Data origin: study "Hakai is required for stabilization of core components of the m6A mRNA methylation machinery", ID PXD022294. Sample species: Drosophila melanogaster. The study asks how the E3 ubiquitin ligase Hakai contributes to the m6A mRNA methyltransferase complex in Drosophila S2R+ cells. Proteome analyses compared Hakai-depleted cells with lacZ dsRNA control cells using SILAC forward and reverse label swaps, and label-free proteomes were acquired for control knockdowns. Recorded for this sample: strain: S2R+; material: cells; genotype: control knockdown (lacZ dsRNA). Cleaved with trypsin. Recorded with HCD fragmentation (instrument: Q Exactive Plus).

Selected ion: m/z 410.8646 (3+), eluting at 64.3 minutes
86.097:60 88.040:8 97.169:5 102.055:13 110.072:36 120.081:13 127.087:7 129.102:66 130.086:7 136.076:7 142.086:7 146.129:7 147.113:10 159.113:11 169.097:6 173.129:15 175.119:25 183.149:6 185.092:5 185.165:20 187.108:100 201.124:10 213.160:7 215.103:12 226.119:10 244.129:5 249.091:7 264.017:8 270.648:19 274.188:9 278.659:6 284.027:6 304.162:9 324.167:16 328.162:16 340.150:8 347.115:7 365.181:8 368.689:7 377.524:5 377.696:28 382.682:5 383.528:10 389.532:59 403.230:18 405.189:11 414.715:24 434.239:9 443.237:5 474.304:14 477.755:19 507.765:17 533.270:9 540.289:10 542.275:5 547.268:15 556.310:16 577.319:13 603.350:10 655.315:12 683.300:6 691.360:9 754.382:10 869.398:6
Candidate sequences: {"M(ox)ESLVDHVER": 0.99}
Mods: oxidation on M1; Elemental formula: C50H83N15O19S; Theoretical neutral mass: 1229.5710 Da; Explained intensity: 41%; From protein: LD43724p (Mink, Q9VC08); Neutral mass: 1229.572 Da; Stretches of unproven order: none
Ions assigned:
86.097  imm. L/I
88.040  imm. D
102.055  imm. E
110.072  imm. H
175.119  y1
249.091  a2
270.648  y4²⁺
304.162  y2
328.162  y5²⁺
368.689  y6-H2O²⁺
377.696  y6²⁺
389.532  precursor-CH4SO³⁺
403.230  y3
405.189  precursor-NH3³⁺
434.239  y7²⁺
477.755  y8²⁺
533.270  y9-H2O²⁺
540.289  y4
542.275  y9²⁺
655.315  y5
754.382  y6